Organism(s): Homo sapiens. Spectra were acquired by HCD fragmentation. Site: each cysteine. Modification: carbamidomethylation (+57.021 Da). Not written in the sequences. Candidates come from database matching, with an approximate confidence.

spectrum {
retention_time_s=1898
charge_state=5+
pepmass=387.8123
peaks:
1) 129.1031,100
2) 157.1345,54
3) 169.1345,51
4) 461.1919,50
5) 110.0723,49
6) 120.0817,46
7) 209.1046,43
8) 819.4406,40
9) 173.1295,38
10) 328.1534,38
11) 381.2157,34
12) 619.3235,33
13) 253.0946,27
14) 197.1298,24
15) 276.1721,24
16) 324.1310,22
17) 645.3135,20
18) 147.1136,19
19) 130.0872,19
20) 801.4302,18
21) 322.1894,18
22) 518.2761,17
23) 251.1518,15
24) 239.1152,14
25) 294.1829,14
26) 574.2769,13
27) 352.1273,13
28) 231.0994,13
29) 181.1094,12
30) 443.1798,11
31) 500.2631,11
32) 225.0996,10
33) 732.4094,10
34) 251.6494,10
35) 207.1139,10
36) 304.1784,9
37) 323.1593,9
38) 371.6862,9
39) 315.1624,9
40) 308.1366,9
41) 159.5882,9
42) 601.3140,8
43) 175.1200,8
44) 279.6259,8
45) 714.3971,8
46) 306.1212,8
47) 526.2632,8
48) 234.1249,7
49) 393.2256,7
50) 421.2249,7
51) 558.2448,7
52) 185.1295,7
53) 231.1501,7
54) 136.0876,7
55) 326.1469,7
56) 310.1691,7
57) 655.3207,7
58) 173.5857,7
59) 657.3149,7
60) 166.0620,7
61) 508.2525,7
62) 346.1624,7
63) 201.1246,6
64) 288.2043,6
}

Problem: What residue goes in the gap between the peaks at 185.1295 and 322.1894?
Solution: The spacing comes out at 137.0599. That corresponds to histidine (H), residue mass 137.0589.

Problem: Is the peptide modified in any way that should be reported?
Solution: No, none to report.

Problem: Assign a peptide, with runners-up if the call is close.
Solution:
- ALHAHDPVFKSITHSFK: very high

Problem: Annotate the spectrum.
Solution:
- 110.0723: Imm-H
- 120.0817: Imm-F
- 129.1031: y1-H2O
- 130.0872: y1-NH3
- 147.1136: y1
- 157.1345: a2
- 169.1345: int. PV-CO
- 173.1295: int. SI-CO
- 181.1094: int. HA-CO
- 185.1295: b2
- 197.1298: int. PV
- 201.1246: int. SI
- 207.1139: y5+++
- 209.1046: int. HA
- 225.0996: int. HS
- 239.1152: int. TH
- 251.1518: int. LH
- 253.0946: int. HD
- 276.1721: y2-H2O
- 294.1829: y2
- 304.1784: b3-H2O
- 308.1366: int. THS-H2O
- 310.1691: y5++
- 322.1894: b3
- 323.1593: b6++
- 324.1310: int. AHD
- 326.1469: int. THS
- 346.1624: int. HAH
- 371.6862: b7++
- 381.2157: y3
- 393.2256: b4
- 421.2249: b8++
- 461.1919: int. HAHD
- 500.2631: y4-H2O
- 518.2761: y4
- 601.3140: y5-H2O
- 619.3235: y5
- 645.3135: b6
- 714.3971: y6-H2O
- 732.4094: y6
- 801.4302: y7-H2O
- 819.4406: y7

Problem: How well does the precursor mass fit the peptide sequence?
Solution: Theory gives m/z 387.8105; the error is then +4.6 ppm.

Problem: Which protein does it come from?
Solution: Phytanoyl-CoA dioxygenase domain-containing protein 1 (PHYHD1, Q5SRE7), residues 106 to 122.